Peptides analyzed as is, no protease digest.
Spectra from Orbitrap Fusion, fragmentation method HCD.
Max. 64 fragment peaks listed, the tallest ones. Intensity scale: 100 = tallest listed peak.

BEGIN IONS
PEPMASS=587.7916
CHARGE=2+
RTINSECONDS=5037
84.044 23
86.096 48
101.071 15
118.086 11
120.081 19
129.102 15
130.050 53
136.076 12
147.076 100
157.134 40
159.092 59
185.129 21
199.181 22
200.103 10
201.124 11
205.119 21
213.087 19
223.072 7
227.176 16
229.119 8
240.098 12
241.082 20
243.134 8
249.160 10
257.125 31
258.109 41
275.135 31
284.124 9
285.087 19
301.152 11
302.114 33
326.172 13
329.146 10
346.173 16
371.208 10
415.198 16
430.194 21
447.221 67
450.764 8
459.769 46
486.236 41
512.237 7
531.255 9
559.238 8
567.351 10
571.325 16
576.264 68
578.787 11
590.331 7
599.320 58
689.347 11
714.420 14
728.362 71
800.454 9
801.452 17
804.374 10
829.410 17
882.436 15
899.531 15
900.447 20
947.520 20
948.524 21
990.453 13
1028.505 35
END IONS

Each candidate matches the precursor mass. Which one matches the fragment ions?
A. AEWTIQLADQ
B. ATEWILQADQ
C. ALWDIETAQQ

Answer C: ALWDIETAQQ. Tally of matched b and y ions: 2 for A, 2 for B and 16 for C.

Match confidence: 99%
Matched peaks:
  147.076 y1
  275.135 y2
  346.173 y3
  447.221 y4
  576.264 y5
  689.347 y6
  804.374 y7
  990.453 y8
  185.129 b2
  371.208 b3
  486.236 b4
  599.320 b5
  728.362 b6
  829.410 b7
  900.447 b8
  1028.505 b9
  130.050 y1-NH3
  257.125 y2-H2O
  258.109 y2-NH3
  329.146 y3-NH3
  430.194 y4-NH3
  559.238 y5-NH3
  882.436 b8-H2O
  157.134 a2
  571.325 a5
  578.787 prec-H2O²⁺
  200.103 internal-AQ
  201.124 internal-DI-CO
  229.119 internal-DI
  243.134 internal-IE
  301.152 internal-TAQ
  302.114 internal-WD
  415.198 internal-LWD
  84.044 Imm-E-H2O
  86.096 Imm-L/I
  101.071 Imm-Q
  159.092 Imm-W